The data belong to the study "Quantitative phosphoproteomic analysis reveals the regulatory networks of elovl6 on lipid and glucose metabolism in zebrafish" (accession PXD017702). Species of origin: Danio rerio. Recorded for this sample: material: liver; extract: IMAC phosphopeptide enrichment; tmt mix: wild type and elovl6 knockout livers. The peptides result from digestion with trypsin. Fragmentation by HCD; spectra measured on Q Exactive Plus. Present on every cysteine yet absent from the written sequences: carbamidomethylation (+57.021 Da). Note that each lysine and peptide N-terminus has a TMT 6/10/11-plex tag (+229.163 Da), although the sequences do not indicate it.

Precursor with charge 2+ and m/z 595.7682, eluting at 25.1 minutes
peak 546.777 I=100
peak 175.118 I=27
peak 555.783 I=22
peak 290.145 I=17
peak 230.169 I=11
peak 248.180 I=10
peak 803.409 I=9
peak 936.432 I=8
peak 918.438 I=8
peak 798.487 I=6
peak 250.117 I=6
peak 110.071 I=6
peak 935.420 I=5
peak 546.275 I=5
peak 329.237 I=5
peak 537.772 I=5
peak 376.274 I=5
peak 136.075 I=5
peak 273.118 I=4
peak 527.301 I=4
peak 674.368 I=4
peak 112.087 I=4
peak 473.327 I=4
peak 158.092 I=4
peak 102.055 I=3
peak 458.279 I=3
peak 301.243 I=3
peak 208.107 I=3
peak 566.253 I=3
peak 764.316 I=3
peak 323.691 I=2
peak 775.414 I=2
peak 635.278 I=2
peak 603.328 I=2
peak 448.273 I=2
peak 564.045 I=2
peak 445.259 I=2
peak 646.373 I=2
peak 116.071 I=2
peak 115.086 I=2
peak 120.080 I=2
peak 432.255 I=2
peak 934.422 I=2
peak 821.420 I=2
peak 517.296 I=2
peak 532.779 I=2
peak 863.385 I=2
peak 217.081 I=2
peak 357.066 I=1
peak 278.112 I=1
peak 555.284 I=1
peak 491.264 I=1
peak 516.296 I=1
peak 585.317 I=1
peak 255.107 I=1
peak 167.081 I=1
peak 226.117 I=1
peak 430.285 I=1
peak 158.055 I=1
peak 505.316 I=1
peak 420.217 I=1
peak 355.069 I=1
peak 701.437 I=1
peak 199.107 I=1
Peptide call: VES(+79.97)FEDR
Est. probability: 99%
Other possibilities: n/a
PTMs: phosphorylation on S3
Molecular formula: C45[13C]4H77N11[15N]O20P
Precursor error: -0.1 ppm
Explained intensity: 61%
Source protein: FYVE, RhoGEF and PH domain-containing 5a (fgd5a, A0A8M9QLY3)
Protein positions: 770-776
Precursor neutral mass: 1189.522 Da
Order not shown by the fragments: F4-E5
Peak assignments:
Imm-E: 102.055
Imm-R-NH3: 112.087
Imm-F: 120.080
y1-NH3+: 158.092
y1+: 175.118
cleaved tag: 230.169
y2-NH3+: 273.118
y2+: 290.145
a1+: 301.243
b1+: 329.237
a2+: 430.285
b2+: 458.279
b3-H3PO4+: 527.301
p-H3PO4++: 546.777
y4+: 566.253
y5-H3PO4+: 635.278
b4-H3PO4+: 674.368
y6-H3PO4+: 764.316
b5-H3PO4+: 803.409
b6-H3PO4+: 918.438